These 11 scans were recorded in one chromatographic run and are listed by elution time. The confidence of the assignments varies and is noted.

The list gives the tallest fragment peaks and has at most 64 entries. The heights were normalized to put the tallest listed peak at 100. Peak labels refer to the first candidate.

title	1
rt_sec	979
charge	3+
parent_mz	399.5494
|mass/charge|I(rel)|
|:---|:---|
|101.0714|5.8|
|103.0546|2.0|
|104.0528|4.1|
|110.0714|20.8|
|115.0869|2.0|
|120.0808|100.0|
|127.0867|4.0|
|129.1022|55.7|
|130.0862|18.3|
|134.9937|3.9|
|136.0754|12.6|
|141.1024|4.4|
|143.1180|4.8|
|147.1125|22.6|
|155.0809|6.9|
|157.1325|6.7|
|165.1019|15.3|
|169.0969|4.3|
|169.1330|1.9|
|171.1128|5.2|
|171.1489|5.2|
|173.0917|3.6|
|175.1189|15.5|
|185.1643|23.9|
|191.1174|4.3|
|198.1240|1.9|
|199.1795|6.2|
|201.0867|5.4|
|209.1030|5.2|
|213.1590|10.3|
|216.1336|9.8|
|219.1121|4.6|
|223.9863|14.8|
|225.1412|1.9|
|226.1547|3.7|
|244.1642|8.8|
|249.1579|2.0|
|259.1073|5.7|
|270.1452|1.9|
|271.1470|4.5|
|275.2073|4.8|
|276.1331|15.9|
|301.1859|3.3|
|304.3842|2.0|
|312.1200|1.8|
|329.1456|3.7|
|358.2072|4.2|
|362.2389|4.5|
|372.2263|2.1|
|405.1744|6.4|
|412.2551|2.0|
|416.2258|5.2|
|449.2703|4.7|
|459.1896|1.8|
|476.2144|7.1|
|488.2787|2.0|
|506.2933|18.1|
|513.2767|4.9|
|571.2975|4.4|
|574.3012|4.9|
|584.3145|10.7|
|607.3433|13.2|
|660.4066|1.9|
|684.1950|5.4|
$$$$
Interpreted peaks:
147.1125 y1
275.2073 y2
362.2389 y3
449.2703 y4
225.1412 y4^2
506.2933 y5
607.3433 y6
276.1331 b2
405.1744 b3
476.2144 b4
129.1022 y1-18
130.0862 y1-17
216.1336 y4-18^2
488.2787 y5-18
259.1073 b2-17
459.1896 b4-17
173.0917 int(EA-28)
201.0867 int(EA)
329.1456 int(QEA)
101.0714 immonium Q
120.0808 immonium F
Hits:
1) FQEALTGSSKK isolated at M+1 (firm, 99%)
PTMs: none; Chemical formula: C52H86N14O18; Calculated monoisotopic mass: 1194.6245 Da; Explained intensity: 54%; Bonds covered: 9 of 10; Neutral mass: 1195.626 Da (M+1 peak)

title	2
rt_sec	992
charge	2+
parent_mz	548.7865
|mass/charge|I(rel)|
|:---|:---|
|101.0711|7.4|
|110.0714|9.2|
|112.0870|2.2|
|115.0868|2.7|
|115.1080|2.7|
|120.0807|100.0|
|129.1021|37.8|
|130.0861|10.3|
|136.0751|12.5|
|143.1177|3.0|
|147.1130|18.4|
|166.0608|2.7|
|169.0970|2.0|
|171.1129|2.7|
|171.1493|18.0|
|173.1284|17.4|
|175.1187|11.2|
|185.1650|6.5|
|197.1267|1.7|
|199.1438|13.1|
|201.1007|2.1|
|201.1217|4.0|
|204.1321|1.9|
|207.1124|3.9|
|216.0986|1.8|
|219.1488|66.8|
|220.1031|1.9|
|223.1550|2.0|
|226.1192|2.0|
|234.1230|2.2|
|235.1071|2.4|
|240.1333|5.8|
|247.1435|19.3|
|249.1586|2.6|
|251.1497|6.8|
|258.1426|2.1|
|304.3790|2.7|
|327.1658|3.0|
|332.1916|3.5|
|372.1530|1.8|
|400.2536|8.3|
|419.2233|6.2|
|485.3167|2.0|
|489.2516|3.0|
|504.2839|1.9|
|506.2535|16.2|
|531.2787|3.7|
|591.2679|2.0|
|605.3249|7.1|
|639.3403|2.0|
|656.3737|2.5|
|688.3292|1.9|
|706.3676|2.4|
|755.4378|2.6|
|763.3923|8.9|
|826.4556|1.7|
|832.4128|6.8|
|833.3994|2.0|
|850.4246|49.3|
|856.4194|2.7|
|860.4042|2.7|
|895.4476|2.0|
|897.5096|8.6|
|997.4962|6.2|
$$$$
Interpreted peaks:
147.1130 y1
332.1916 y3
605.3249 y6
706.3676 y7
763.3923 y8
850.4246 y9
997.4962 y10
247.1435 b2
129.1021 y1-18
130.0861 y1-17
258.1426 y2-17
832.4128 y9-18
833.3994 y9-17
219.1488 a2
207.1124 int(FS-28)
235.1071 int(FS)
101.0711 immonium Q
120.0807 immonium F
Hits:
1) VFSGTTATGQK (fair, 75%)
2) something unlisted (speculative, 25%)
Neutral mass: 1095.558 Da

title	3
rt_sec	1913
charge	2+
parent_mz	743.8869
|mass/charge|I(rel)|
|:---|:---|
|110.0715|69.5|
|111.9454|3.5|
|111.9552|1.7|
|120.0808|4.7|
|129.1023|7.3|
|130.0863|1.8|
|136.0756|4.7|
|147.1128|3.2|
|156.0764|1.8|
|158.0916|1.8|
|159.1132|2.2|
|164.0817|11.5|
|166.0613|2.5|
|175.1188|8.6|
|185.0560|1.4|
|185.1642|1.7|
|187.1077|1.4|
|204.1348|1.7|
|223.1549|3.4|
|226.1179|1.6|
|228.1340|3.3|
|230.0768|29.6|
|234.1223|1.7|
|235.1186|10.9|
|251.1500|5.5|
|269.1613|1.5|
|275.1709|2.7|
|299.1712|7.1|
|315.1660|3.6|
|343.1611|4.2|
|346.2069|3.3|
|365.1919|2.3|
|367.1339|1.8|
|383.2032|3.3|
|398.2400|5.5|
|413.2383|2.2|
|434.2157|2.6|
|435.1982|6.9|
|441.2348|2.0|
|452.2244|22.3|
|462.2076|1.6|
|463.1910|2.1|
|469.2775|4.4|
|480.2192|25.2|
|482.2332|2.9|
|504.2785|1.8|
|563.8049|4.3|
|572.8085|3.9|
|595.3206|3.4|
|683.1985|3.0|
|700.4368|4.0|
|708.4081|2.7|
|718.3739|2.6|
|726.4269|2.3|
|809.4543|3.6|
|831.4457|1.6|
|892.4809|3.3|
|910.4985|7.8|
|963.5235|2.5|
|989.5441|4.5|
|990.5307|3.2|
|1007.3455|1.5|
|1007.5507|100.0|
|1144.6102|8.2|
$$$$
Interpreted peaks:
175.1188 y1
482.2332 y4
595.3206 y5
708.4081 y6
809.4543 y7
910.4985 y8
1007.5507 y9
504.2785 y9^2
1144.6102 y10
572.8085 y10^2
230.0768 b2
343.1611 b3
480.2192 b4
158.0916 y1-17
892.4809 y8-18
989.5441 y9-18
990.5307 y9-17
563.8049 y10-18^2
462.2076 b4-18
463.1910 b4-17
315.1660 a3
452.2244 a4
223.1549 int(IH-28)
235.1186 int(HP)
251.1500 int(IH)
413.2383 int(PTTI)
110.0715 immonium H
136.0756 immonium Y
Hits:
1) NN[+0.9840]IHPTTIISGYR (tentative, 60%)
2) N[+0.9840]NIHPTTIISGYR (tentative, 40%)
These differ only in where the modification sits.
Neutral mass: 1485.759 Da

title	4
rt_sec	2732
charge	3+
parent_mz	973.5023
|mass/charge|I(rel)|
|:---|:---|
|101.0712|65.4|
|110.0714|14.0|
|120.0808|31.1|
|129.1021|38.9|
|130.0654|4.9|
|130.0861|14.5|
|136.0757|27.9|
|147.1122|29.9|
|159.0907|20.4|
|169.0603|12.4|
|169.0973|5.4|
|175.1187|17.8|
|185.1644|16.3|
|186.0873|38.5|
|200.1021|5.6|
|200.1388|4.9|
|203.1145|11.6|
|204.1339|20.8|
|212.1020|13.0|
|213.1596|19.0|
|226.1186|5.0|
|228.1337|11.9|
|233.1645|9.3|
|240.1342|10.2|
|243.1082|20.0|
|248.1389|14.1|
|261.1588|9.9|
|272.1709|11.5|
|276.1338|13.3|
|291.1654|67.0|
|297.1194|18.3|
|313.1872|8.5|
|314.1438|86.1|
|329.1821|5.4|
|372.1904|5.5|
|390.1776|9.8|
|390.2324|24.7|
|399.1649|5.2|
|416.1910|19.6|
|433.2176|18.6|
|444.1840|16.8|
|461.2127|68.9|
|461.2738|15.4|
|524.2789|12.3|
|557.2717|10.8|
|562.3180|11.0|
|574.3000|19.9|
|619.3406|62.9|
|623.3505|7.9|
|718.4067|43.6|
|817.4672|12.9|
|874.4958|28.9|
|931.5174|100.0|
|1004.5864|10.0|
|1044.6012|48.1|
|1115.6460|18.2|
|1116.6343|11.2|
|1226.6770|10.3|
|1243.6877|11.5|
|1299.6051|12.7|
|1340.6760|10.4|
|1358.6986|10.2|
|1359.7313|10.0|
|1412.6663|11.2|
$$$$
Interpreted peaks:
147.1122 y1
204.1339 y2
291.1654 y3
390.2324 y4
461.2738 y5
562.3180 y6
619.3406 y7
718.4067 y8
817.4672 y9
874.4958 y10
931.5174 y11
1044.6012 y12
1115.6460 y13
1243.6877 y14
186.0873 b2
314.1438 b3
461.2127 b4
574.3000 b5
129.1021 y1-18
130.0861 y1-17
1226.6770 y14-17
169.0603 b2-17
297.1194 b3-17
444.1840 b4-17
557.2717 b5-17
433.2176 a4
200.1021 int(QA)
200.1388 int(NL-28)
228.1337 int(NL)
233.1645 int(FI-28)
243.1082 int(NQ)
248.1389 int(QF-28)
261.1588 int(FI)
276.1338 int(QF)
313.1872 int(QAL)
329.1821 int(VGTA)
390.1776 int(NQF)
101.0712 immonium Q
110.0714 immonium H
120.0808 immonium F
Hits:
1) ANQFIFTEHDKNLDQALGGVVGTAVSGK isolated at M+2 (good, 95%)
PTMs: none; Chemical formula: C128H202N36O42; Calculated monoisotopic mass: 2915.4777 Da; Explained intensity: 79%; Bonds covered: 18 of 27; Neutral mass: 2917.485 Da (M+2 peak)

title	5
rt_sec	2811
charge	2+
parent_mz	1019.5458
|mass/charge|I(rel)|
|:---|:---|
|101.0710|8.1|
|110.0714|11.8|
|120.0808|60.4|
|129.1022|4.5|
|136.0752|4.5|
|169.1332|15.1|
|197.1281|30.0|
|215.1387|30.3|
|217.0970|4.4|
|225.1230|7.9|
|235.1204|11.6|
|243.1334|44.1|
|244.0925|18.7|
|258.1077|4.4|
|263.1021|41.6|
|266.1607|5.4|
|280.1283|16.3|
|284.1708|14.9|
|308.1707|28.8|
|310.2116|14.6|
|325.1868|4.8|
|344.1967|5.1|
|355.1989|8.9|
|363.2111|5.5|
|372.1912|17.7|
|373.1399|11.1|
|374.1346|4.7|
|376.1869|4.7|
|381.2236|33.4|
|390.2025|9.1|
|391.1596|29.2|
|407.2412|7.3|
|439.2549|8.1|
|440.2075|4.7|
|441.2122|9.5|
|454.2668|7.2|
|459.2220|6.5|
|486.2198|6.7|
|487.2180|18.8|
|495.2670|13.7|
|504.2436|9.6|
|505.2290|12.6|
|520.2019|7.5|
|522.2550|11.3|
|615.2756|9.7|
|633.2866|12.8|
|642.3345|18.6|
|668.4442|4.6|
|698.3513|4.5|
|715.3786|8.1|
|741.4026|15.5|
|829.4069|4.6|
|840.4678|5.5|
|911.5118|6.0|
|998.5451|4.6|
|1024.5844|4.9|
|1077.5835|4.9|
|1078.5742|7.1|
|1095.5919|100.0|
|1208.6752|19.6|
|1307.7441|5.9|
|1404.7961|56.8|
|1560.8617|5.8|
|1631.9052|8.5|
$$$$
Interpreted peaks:
284.1708 y2
381.2236 y3
495.2670 y4
642.3345 y5
741.4026 y6
840.4678 y7
911.5118 y8
998.5451 y9
1095.5919 y10
1208.6752 y11
1307.7441 y12
1404.7961 y13
243.1334 b2
390.2025 b3
505.2290 b4
633.2866 b5
829.4069 b7
129.1022 y1-18
266.1607 y2-18
363.2111 y3-18
1077.5835 y10-18
1078.5742 y10-17
225.1230 b2-18
372.1912 b3-18
487.2180 b4-18
615.2756 b5-18
215.1387 a2
169.1332 int(PV-28)
197.1281 int(PV)
235.1204 int(PH)
244.0925 int(DQ)
263.1021 int(FD)
310.2116 int(PVL)
325.1868 int(QPV)
355.1989 int(PSAV)
376.1869 int(LFD)
391.1596 int(FDQ)
454.2668 int(PSAVV)
504.2436 int(LFDQ)
101.0710 immonium Q
110.0714 immonium H
120.0808 immonium F
Hits:
1) ELFDQPVLPSAVVFNPHK isolated at M+1 (firm, 99%)
PTMs: none; Chemical formula: C96H145N23O26; Calculated monoisotopic mass: 2036.0731 Da; Explained intensity: 81%; Bonds covered: 15 of 17; Neutral mass: 2037.077 Da (M+1 peak)

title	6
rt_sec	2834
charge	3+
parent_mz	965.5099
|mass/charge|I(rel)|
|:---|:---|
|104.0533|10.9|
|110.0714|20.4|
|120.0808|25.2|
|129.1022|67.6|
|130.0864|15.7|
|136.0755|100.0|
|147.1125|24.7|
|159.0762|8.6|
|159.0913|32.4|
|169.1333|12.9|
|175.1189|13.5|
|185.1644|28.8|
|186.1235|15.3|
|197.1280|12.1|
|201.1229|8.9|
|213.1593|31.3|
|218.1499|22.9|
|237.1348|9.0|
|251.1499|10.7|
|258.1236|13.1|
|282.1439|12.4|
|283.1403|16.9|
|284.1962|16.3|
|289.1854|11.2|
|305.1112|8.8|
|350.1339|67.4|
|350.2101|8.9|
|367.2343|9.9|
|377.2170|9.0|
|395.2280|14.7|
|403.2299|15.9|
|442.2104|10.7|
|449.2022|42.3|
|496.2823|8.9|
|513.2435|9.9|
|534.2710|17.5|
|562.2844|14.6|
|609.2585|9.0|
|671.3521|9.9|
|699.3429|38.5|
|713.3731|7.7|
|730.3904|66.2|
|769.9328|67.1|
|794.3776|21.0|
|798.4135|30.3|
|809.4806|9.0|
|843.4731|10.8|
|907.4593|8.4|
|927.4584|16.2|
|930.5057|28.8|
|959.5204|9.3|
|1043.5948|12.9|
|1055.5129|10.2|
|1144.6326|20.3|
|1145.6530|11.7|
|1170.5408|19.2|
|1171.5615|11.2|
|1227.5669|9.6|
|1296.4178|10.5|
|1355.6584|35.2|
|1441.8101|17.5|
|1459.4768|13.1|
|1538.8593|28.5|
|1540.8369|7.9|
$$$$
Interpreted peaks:
147.1125 y1
218.1499 y2
289.1854 y3
403.2299 y4
534.2710 y5
730.3904 y7
843.4731 y8
930.5057 y9
1043.5948 y10
1144.6326 y11
1441.8101 y14
1538.8593 y15
769.9328 y15^2
350.1339 b3
449.2022 b4
562.2844 b5
699.3429 b6
798.4135 b7
927.4584 b8
1055.5129 b9
1170.5408 b10
1227.5669 b11
1355.6584 b12
129.1022 y1-18
130.0864 y1-17
201.1229 y2-17
159.0762 a2
671.3521 a6
169.1333 int(PV-28)
185.1644 int(VL-28)
186.1235 int(GK)
197.1280 int(PV)
213.1593 int(VL)
237.1348 int(HV)
251.1499 int(LH)
282.1439 int(PPS)
395.2280 int(PPSI)
442.2104 int(PVMN)
104.0533 immonium M
110.0714 immonium H
136.0755 immonium Y
Hits:
1) DAYVLHVEQDGKPPSITLSLPVMNAAK isolated at M+1 (firm, 99%)
PTMs: none; Chemical formula: C129H209N33O40S; Calculated monoisotopic mass: 2892.5055 Da; Explained intensity: 78%; Bonds covered: 21 of 26; Neutral mass: 2893.508 Da (M+1 peak)

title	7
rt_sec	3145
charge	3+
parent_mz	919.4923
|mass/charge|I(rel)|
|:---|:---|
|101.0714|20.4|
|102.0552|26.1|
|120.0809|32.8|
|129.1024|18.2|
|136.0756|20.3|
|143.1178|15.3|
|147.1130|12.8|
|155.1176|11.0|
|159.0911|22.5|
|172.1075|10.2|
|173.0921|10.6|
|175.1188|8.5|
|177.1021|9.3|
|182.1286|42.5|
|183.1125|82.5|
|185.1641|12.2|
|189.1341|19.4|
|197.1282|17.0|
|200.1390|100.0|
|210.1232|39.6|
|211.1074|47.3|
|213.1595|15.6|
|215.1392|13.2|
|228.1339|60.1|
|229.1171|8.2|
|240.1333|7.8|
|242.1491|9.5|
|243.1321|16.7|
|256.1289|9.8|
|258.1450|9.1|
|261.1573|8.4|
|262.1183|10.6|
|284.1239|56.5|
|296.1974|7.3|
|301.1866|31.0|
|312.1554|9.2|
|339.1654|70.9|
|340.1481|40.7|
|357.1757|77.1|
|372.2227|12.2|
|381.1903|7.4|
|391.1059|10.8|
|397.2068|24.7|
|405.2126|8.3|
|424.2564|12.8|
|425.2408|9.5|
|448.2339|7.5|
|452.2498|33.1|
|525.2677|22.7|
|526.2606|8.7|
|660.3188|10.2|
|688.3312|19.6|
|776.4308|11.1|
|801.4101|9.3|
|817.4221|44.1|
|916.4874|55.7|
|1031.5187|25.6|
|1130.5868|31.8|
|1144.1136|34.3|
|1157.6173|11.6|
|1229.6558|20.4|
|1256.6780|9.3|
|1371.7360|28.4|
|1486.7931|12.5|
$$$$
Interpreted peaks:
175.1188 y1
372.2227 y6-18^2
1256.6780 y11-18
101.0714 immonium Q
102.0552 immonium E
120.0809 immonium F
159.0911 immonium W
Hits:
1) AFPISQLAEIQRQGQWAALRSVMR (speculative, 35%)
2) something unlisted (fair, 65%)
Neutral mass: 2755.455 Da

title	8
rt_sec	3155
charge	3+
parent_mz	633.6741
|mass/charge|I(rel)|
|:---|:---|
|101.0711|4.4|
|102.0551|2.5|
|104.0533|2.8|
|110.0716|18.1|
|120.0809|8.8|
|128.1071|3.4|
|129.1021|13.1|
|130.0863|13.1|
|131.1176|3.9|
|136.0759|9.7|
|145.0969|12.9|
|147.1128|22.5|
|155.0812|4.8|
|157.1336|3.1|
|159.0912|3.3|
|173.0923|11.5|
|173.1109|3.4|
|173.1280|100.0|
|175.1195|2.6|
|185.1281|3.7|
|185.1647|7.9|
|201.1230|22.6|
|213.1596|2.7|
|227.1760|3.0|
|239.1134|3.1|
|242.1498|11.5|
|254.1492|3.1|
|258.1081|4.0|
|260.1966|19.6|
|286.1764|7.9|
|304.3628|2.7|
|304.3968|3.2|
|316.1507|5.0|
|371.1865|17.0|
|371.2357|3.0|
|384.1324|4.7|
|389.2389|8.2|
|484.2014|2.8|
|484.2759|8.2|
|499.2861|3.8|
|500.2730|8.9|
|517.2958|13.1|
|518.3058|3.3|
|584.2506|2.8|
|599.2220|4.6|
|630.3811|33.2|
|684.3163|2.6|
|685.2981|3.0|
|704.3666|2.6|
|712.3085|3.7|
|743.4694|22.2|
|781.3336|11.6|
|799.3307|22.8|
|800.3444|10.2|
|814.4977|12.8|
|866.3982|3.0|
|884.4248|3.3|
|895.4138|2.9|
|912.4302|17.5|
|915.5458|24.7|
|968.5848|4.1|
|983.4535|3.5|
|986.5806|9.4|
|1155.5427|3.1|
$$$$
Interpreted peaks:
147.1128 y1
260.1966 y2
389.2389 y3
517.2958 y4
630.3811 y5
743.4694 y6
814.4977 y7
915.5458 y8
986.5806 y9
201.1230 b2
316.1507 b3
584.2506 b5
685.2981 b6
799.3307 b7
912.4302 b8
983.4535 b9
1155.5427 b11
129.1021 y1-18
130.0863 y1-17
371.2357 y3-18
499.2861 y4-18
500.2730 y4-17
968.5848 y9-18
781.3336 b7-18
173.1280 a2
884.4248 a8
145.0969 int(AT-28)
155.0812 int(AT-18)
157.1336 int(IA-28)
173.0923 int(AT)
185.1281 int(IA)
227.1760 int(LL)
239.1134 int(HT)
242.1498 int(LQ)
258.1081 int(QE)
286.1764 int(IAT)
384.1324 int(DMH)
484.2759 int(LLQE)
101.0711 immonium Q
102.0551 immonium E
104.0533 immonium M
110.0716 immonium H
Hits:
1) SIDMHTNIATALLQEIK isolated at M+1 (firm, 99%)
PTMs: none; Chemical formula: C82H140N22O27S; Calculated monoisotopic mass: 1896.9979 Da; Explained intensity: 83%; Bonds covered: 14 of 16; Neutral mass: 1898.000 Da (M+1 peak)

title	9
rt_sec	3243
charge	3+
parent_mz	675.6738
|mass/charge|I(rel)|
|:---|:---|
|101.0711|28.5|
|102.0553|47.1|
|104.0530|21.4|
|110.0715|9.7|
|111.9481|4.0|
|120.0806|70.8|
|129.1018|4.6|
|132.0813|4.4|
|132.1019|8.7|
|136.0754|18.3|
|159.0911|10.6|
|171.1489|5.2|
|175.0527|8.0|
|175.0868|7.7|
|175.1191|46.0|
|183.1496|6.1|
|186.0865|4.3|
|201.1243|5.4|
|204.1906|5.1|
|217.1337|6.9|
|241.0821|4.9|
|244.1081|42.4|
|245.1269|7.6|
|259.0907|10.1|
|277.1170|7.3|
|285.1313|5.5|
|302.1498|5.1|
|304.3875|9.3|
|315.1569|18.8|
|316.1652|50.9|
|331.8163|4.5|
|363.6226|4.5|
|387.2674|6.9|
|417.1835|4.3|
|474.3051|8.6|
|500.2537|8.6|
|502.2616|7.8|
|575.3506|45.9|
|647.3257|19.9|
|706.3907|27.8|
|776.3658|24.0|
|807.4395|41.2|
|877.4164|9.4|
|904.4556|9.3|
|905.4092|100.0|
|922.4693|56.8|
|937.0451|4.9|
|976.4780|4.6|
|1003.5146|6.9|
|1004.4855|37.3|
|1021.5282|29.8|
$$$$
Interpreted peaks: none
Hits: none found
Neutral mass: 2024.000 Da

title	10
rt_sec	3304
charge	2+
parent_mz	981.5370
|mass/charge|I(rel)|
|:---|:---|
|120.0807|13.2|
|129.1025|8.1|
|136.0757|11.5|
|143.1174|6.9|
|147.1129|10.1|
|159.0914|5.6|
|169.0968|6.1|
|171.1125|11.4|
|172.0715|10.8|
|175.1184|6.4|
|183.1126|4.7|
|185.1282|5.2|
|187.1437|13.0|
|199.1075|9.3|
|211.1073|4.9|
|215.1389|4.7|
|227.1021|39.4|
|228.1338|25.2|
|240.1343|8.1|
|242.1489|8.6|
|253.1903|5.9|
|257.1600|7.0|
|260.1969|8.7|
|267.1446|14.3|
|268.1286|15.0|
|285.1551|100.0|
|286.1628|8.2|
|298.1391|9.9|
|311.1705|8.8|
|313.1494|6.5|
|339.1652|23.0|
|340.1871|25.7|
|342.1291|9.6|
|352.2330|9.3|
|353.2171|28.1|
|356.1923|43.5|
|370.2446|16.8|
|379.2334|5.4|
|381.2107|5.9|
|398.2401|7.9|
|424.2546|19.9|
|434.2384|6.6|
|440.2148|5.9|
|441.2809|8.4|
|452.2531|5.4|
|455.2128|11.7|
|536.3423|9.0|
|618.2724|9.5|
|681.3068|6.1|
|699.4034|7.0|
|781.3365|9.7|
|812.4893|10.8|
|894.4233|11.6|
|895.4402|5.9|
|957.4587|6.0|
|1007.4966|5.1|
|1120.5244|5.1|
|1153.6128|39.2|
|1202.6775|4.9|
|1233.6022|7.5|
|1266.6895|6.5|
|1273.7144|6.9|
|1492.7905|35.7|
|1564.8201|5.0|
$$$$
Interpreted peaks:
147.1129 y1
434.2384 y3
1202.6775 y11
1273.7144 y12
215.1389 b2
129.1025 y1-18
187.1437 a2
159.0914 immonium W
Hits:
1) TLN[+0.9840]GSTLAGATIVVDIWTK isolated at M+1 (tentative, 45%)
2) GAVGLVRGALEGMPRSHVR (speculative, 15%)
3) TLNGSTLAGATIVVDIWTK isolated at M+2 (speculative, 5%)
4) something unlisted (speculative, 35%)
Neutral mass: 1961.059 Da (M+1 peak)

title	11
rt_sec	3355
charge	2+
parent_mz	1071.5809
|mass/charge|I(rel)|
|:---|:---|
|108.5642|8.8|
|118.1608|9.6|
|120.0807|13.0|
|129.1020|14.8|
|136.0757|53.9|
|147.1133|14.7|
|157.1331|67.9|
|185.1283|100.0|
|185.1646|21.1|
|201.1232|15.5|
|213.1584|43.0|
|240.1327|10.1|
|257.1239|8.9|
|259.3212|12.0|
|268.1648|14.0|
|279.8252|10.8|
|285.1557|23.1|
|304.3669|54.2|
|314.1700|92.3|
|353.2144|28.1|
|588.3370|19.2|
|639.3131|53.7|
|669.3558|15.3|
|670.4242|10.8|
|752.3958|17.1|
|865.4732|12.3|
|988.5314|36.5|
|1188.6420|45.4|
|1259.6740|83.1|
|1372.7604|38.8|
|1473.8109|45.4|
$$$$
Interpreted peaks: none
Hits: not identified
Neutral mass: 2141.147 Da

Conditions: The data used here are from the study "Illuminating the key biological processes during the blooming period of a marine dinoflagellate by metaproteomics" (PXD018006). Origin (species): Prorocentrum donghaiense. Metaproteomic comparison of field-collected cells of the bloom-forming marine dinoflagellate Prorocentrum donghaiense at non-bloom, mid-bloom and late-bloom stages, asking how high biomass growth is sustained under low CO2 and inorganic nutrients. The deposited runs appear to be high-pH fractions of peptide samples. Recorded for this sample: material: cells (field phytoplankton); setting: coastal sea, dinoflagellate bloom area; extract: tryptic peptides, high-pH reversed-phase fraction. Cleaved with trypsin. The peptide ions were fragmented by HCD; the mass spectrometer was Q Exactive HF.